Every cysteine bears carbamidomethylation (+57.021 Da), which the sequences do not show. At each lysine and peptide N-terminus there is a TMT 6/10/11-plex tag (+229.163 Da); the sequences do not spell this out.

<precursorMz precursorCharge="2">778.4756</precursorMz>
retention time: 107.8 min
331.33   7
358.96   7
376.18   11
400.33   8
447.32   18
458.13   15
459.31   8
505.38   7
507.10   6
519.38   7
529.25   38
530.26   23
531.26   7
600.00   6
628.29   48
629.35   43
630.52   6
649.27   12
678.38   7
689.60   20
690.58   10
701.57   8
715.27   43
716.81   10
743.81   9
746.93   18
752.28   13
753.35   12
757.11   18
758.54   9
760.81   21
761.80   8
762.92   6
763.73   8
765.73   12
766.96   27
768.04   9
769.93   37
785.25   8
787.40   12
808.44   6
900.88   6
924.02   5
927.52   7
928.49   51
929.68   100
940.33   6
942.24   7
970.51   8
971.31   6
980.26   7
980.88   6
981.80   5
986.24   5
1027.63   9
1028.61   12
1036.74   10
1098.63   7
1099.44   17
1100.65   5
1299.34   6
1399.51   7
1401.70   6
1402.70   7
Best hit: EVAVPAAIEAK
Conf.: very strong
PTMs: only the fixed ones | Formula: C65[13C]8H124N14[15N]2O20 | Matched intensity: 26% | Bond coverage: 6 of 10 | From protein: Leucine-rich repeat and fibronectin type III domain-containing protein 1 (Lrfn1, Q2WF71) | Species: Mus musculus | Precursor neutral mass: 1554.937 Da
Labelled peaks:
331.33: a1+
376.18: y1+
447.32: y2+
458.13: b2+
529.25: b3+
628.29: b4+
689.60: y4+
690.58: y4+ isotope
928.49: y7+
1027.63: y8+
1098.63: y9+

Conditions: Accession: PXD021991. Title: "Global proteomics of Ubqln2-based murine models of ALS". Organisms in this study: Homo sapiens and Mus musculus. Recorded for this sample: material: hippocampus; tmt channels: Ubqln2 knockout and wild type littermates mixed; method: TMT10-plex SPS-MS3, Orbitrap Fusion; fraction: 3. Proteins were subjected to digestion with trypsin. Fragmented by CID. The fragment scans are low resolution (about ±0.5 m/z).